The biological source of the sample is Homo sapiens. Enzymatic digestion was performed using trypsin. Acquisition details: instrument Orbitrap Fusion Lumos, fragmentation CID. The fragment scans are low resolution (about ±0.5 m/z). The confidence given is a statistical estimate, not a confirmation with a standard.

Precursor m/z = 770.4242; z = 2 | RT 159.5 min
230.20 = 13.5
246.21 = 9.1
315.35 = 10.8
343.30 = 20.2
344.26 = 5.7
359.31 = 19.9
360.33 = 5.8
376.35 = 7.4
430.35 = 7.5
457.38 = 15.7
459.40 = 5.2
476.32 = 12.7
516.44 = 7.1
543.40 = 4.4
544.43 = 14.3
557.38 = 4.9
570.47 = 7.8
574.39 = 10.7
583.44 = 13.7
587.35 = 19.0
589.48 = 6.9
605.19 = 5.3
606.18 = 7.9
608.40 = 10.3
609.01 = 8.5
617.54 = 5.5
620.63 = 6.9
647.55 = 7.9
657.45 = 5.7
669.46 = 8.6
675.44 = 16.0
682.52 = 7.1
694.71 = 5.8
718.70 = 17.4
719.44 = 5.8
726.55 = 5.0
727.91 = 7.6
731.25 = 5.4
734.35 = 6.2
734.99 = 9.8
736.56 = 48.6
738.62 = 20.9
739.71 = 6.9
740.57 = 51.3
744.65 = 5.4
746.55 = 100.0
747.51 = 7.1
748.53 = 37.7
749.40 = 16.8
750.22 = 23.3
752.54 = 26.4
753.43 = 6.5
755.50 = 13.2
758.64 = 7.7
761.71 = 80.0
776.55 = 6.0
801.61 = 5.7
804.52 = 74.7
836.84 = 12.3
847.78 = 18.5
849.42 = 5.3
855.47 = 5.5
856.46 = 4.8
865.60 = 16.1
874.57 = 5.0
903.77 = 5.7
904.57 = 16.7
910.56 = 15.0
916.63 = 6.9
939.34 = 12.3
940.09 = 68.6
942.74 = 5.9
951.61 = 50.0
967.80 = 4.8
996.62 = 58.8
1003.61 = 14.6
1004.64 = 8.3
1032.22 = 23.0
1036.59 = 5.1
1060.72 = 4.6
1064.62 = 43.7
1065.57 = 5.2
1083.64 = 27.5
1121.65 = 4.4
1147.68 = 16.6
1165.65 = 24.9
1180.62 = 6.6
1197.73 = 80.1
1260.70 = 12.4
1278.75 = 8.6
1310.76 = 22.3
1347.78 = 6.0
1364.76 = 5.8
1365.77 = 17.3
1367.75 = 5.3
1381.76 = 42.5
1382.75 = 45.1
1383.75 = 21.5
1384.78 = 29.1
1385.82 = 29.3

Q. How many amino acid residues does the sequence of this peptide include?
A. 11 residues long.

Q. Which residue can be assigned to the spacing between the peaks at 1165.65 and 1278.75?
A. A difference of 113.10 is observed; it matches leucine or isoleucine (L/I), residue mass 113.08.

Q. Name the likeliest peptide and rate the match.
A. {"(tmt)-LNSMEFITLSR": 0.99}

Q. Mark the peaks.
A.
315.35,a1
343.30,b1
457.38,b2
459.40,y4-NH3
476.32,y4
516.44,a3
544.43,b3
589.48,y5
647.55,a4
657.45,b4-H2O
675.44,b4
719.44,y6-NH3
736.56,y6
761.71,prec-H2O(2+)
776.55,a5
804.52,b5
865.60,y7
951.61,b6
996.62,y8
1064.62,b7
1083.64,y9
1147.68,b8-H2O
1165.65,b8
1180.62,y10-NH3
1197.73,y10
1260.70,b9-H2O
1278.75,b9
1347.78,b10-H2O
1365.77,b10

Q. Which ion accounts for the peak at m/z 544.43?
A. m/z 544.43 is due to b3, that is, the first 3 residues (LNS), charge 1+.

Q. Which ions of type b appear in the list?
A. b1, b2, b3, b4, b5, b6, b7, b8, b9 and b10.

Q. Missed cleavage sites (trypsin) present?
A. None were missed.